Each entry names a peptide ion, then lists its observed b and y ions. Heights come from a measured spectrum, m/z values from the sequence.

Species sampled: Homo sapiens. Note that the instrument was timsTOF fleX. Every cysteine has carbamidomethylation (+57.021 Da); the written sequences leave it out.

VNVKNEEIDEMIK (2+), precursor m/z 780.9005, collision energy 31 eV
260.197	30	y2
313.187	93	b3
391.237	44	y3
441.282	53	b4
520.280	63	y4
555.325	65	b5
635.307	38	y5
684.367	100	b6
748.391	38	y6
813.410	14	b7
877.434	54	y7
926.494	99	b8
1006.476	60	y8
1041.521	19	b9
1120.519	55	y9
1170.564	64	b10
1248.614	8	y10
1301.604	9	b11

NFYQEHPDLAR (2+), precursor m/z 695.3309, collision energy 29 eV
359.240	88	y3
425.182	45	b3
571.320	85	y5
682.283	48	b5
708.379	100	y6
819.342	55	b6
837.421	56	y7
965.480	22	y8
1031.422	29	b8
1128.543	79	y9

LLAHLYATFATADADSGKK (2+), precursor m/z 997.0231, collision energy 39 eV
419.261	100	y4
435.271	69	b4
605.325	12	y6
711.419	62	b6
782.456	49	b7
892.437	67	y9
963.474	40	y10
1030.572	94	b9
1110.543	36	y11